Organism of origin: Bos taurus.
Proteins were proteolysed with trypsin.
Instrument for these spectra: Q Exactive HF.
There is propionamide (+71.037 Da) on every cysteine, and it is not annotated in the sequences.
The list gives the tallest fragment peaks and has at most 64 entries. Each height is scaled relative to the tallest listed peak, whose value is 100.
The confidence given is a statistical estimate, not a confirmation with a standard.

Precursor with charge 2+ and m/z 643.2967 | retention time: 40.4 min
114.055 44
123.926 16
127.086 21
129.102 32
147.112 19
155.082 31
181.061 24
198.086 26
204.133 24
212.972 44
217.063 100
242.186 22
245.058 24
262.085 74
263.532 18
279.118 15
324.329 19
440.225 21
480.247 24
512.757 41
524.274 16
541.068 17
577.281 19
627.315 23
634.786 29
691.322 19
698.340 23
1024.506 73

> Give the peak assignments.
147.112 [y1 +K] | 204.133 [y2 +G] | 480.247 [y4 +FQ[Deamidated]] | 627.315 [y5 +F] | 1024.506 [y9] | 512.757 [y9^2] | 262.085 [b2 +M[Oxidation]N] | 129.102 [y1-H2O] | 198.086 [b2-CH4SO] | 245.058 [b2-NH3] | 634.786 [p-NH3^2]

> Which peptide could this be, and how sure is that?
M[Oxidation]NPQTAFFQ[Deamidated]GK [firm, 98%]